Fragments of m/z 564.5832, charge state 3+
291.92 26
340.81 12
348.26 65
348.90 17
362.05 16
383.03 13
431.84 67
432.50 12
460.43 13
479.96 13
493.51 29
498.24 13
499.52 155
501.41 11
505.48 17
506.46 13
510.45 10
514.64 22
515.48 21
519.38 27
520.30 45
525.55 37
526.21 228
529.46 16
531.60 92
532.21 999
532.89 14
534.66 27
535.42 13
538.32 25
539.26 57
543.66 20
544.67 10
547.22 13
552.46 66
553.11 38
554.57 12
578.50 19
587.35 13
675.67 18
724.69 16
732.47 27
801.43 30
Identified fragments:
| m/z | ion |
|---|---|
| 732.47 | y7 |
| 801.43 | y8-H3PO4 |
| 291.92 | b5-H3PO4^2+ |
| 348.26 | b6-H3PO4^2+ |
| 431.84 | b7-H3PO4^2+ |
| 532.21 | prec-H3PO4^3+ |
Candidate: S[Phospho]LRRSLS[Phospho]GSSPC[Carbamidomethyl]PK (very low) or SLRRS[Phospho]LS[Phospho]GSSPC[Carbamidomethyl]PK (very low) or S[Phospho]LRRSLSGSS[Phospho]PC[Carbamidomethyl]PK (very low) or SLRRS[Phospho]LSGSS[Phospho]PC[Carbamidomethyl]PK (very low)
From protein: Serine/arginine repetitive matrix protein 2 (Srrm2, Q8BTI8) | Measured neutral mass: 1690.728 Da

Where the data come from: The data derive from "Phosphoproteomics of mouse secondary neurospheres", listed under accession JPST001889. This sample is of Mus musculus origin. Proteins extracted from secondary neurospheres, digested, phosphopeptides enriched by HAMMOC (hydroxy acid-modified metal oxide chromatography), label-free nanoLC-MS/MS on LTQ Orbitrap, Mascot search, phosphopeptide peak areas clustered. Sample details: material: secondary neurospheres (neural stem cells). Enzyme used for proteolysis: trypsin. Acquisition was done on LTQ Orbitrap. Fragment m/z values are accurate only to about 0.5.